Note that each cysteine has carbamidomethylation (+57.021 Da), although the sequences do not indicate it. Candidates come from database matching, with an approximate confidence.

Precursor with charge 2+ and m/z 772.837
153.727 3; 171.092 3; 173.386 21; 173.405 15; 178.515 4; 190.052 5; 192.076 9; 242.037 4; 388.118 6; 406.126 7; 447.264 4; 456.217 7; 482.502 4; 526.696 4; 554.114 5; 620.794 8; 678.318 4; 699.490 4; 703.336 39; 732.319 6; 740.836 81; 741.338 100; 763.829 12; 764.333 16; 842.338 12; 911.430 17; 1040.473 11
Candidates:
- (ac)-M(ox)DTVEHAPETSGGR (confidence 90%)
Modifications: acetylation on the N-terminus and oxidation on M1 | Elemental formula: C61H97N19O26S | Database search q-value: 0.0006 | Source protein: Putrescine importer PuuP (puuP4, A0A0D8FRC7) | Organism: Ferrimicrobium acidiphilum | Measured neutral mass: 1543.659 Da
Ion assignments:
703.336: y7
911.430: y9
456.217: y9^2+
1040.473: y10
620.794: y12^2+
678.318: y13^2+
190.052: b1
406.126: b3
842.338: b7
388.118: b3-H2O
740.836: precursor-CH4SO^2+
763.829: precursor-H2O^2+
741.338: precursor-CH4SO^2+ isotope
764.333: precursor-H2O^2+ isotope

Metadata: Sample origin: Ferrimicrobium acidiphilum DSM 19497. Conditions of this sample: run type: fraction series; strain: DSM 19497; material: cells; fraction: basic reverse phase fraction 12. Enzyme: trypsin. Spectra were acquired by HCD fragmentation; the instrument was Orbitrap Fusion.